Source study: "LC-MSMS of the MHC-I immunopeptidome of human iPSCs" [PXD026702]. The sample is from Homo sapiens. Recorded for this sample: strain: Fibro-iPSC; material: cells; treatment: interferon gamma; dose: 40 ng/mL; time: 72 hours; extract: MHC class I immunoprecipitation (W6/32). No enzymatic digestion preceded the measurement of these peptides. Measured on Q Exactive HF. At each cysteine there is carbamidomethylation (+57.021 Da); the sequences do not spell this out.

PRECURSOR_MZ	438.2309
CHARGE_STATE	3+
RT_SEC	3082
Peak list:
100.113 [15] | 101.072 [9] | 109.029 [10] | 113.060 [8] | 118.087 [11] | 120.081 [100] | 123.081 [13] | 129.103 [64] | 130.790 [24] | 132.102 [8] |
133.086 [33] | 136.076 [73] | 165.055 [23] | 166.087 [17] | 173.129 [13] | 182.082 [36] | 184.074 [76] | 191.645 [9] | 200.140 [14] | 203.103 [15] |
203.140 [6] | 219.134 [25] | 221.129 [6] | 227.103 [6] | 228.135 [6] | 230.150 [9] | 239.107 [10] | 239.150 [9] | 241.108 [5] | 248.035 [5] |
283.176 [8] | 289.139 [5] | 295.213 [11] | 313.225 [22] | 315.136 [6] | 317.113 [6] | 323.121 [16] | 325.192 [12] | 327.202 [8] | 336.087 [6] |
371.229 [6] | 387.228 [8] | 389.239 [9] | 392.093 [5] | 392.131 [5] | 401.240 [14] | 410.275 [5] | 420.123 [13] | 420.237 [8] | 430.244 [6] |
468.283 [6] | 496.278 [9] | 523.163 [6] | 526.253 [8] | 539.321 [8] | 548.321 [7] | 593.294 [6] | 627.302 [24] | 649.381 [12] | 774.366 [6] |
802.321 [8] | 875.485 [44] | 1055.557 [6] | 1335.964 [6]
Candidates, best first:
- AKLPEFTKSEY - 0.99
Modifications: none; Molecular formula: C61H93N13O19; Monoisotopic mass: 1311.6711 Da; Precursor error: -0.2 ppm; Bonds covered: 7 of 10; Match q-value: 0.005
Matched peaks:
ion	m/z
immonium F	120.081
immonium Y	136.076
y1	182.082
b2	200.140
b3-H2O	295.213
b3	313.225
b4	410.275
KLPE internal	468.283
y4	526.253
b5	539.321
y5	627.302
y6	774.366